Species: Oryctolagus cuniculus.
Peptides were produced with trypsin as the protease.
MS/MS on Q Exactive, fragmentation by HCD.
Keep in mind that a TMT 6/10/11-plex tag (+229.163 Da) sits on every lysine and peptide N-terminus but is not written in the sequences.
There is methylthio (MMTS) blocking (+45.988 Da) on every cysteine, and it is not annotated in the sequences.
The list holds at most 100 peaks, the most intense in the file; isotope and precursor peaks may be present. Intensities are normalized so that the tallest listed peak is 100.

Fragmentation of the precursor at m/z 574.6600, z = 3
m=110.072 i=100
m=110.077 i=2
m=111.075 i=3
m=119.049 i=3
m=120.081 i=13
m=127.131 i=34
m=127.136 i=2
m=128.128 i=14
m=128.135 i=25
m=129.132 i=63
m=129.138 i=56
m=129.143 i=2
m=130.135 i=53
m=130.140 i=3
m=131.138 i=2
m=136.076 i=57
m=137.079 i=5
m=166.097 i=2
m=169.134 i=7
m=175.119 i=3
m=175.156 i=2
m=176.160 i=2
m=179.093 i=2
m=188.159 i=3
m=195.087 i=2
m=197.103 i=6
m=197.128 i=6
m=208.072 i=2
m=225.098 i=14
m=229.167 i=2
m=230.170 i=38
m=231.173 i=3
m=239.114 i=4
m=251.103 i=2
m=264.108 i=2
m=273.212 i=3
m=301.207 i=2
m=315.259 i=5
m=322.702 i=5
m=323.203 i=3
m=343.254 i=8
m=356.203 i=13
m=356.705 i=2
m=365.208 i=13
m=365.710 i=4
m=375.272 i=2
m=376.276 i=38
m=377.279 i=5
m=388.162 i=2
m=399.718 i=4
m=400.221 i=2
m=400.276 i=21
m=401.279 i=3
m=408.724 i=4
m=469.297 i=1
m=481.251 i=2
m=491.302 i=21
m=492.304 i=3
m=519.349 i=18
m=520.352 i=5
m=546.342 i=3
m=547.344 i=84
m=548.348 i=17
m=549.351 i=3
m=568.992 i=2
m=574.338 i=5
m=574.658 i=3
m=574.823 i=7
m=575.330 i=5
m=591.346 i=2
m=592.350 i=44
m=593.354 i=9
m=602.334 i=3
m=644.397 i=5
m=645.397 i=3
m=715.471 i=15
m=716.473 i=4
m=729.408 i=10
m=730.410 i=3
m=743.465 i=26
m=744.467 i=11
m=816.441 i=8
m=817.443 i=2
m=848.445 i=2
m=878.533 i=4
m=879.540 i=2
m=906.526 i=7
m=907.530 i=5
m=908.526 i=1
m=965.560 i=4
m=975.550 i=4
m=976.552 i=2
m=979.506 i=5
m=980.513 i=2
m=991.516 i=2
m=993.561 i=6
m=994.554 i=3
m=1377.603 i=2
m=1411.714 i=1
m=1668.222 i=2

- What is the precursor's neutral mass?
  In daltons, 1720.958, from (m/z − 1.00728) × 3.

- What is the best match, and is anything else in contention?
  LGFPVYSHTDK (secure)

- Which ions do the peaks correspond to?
  imm(H) (110.072) | imm(H) M+1 (111.075) | imm(F) (120.081) | reporter ion (127.131) | reporter ion (127.136) | reporter ion (128.128) | reporter ion (128.135) | reporter ion (129.132) | reporter ion (129.138) | reporter ion (129.143) | reporter ion (130.135) | reporter ion (130.140) | reporter ion (131.138) | imm(Y) (136.076) | imm(Y) M+1 (137.079) | int PV-CO (169.134) | int SH-CO (197.103) | int PV (197.128) | int SH (225.098) | cleaved tag (230.170) | cleaved tag M+1 (231.173) | int HT (239.114) | int YS (251.103) | a1 (315.259) | b1 (343.254) | y4-H2O²⁺ (356.203) | y4-H2O²⁺ M+1 (356.705) | y4²⁺ (365.208) | y4²⁺ M+1 (365.710) | y1 (376.276) | y1 M+1 (377.279) | int YSH (388.162) | y5-H2O²⁺ (399.718) | y5-H2O²⁺ M+1 (400.221) | b2 (400.276) | b2 M+1 (401.279) | y5²⁺ (408.724) | y6-H2O²⁺ (481.251) | y2 (491.302) | y2 M+1 (492.304) | a3 (519.349) | a3 M+1 (520.352) | b3 (547.344) | b3 M+1 (548.348) | b3 M+2 (549.351) | y3-H2O (574.338) | precursor³⁺ (574.658) | y3 (592.350) | y3 M+1 (593.354) | b4 (644.397) | b4 M+1 (645.397) | a5 (715.471) | a5 M+1 (716.473) | y4 (729.408) | y4 M+1 (730.410) | b5 (743.465) | b5 M+1 (744.467) | y5 (816.441) | y5 M+1 (817.443) | a6 (878.533) | a6 M+1 (879.540) | b6 (906.526) | b6 M+1 (907.530) | b6 M+2 (908.526) | a7 (965.560) | b7-H2O (975.550) | b7-H2O M+1 (976.552) | y6 (979.506) | y6 M+1 (980.513) | b7 (993.561)

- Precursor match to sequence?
  Against the calculated m/z of 574.6591, the error is +1.6 ppm.

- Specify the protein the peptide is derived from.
  Glycine N-acyltransferase-like protein (GLYAT, A0A5F9DT28), residues 228 to 238.

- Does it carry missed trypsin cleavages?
  No.